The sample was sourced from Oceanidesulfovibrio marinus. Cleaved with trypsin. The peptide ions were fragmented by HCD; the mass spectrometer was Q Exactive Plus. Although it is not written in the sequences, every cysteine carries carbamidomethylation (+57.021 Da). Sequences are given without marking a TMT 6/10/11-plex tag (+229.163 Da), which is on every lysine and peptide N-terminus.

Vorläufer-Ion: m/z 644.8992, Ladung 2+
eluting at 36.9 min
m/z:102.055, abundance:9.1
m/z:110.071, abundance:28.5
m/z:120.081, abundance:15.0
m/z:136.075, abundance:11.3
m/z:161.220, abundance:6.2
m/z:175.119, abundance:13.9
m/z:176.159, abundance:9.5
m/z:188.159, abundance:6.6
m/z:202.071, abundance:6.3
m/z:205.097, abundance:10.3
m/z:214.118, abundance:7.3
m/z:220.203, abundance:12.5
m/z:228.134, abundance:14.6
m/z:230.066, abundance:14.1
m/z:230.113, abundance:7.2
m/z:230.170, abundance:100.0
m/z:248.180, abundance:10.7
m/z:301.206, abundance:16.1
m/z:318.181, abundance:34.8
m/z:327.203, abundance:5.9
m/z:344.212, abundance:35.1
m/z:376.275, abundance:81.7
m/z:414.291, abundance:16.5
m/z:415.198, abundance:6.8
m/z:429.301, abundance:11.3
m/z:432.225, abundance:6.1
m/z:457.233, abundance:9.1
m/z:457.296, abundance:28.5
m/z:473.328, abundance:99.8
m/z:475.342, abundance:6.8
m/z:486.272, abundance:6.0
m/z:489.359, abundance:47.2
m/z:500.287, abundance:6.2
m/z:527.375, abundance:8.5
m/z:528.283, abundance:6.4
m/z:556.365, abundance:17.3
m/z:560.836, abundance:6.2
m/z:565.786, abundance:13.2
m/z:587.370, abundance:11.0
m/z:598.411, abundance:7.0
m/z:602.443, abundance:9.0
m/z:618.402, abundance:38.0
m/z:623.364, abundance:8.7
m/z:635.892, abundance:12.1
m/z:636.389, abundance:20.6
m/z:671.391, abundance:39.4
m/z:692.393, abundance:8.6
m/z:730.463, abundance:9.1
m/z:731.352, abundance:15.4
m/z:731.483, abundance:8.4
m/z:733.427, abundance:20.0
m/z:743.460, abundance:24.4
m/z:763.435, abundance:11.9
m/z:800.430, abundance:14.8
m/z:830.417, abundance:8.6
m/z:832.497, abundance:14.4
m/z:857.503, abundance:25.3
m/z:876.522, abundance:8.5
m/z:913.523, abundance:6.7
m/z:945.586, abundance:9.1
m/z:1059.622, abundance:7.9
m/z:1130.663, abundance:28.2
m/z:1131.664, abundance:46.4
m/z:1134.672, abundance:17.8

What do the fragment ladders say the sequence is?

Precursor m/z = 644.8992, charge = 2+, neutral mass = 1287.784 Da.

y ladder (C-terminus first), start = water + proton (19.018):
y1 376.275: +357.257 = K(+229.16)
y2 489.359: +113.084 = L/I
y3 618.402: +129.043 = E
y4 733.427: +115.025 = D
y5 832.497: +99.070 = V
y6 945.586: +113.089 = L/I
Final y -> MH+: 343.21 = N with the terminal +229.16

b ions, from the N-terminus, starting at a proton (1.007):
b1 344.212: +343.205 = N with the terminal +229.16
b2 457.296: +113.084 = L/I
b3 556.365: +99.069 = V
b4 671.391: +115.026 = D
b5 800.430: +129.039 = E
b6 913.523: +113.093 = L/I
Subtracting water and the last b ion from MH+: 357.26 = K(+229.16)

NLVDELK, calculated mass 1287.780 Da, is the peptide that was matched. Note that the steps do not separate L from I.

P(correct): 99%
Assignments:
230.170	whole tag
376.275	y1
489.359	y2
671.391	b4
618.402	y3
344.212	b1
457.296	b2
636.389	parent-NH3^2
733.427	y4
556.365	b3
800.430	b5
832.497	y5
635.892	parent-H2O^2
429.301	a2
102.055	imm. E
945.586	y6
913.523	b6
Apparently also in the isolation window: AIIAAMNK (2+, m/z 645.41): b2 414.291, b3 527.375, b4 598.411, y4 692.393, y5 763.435, y6 876.522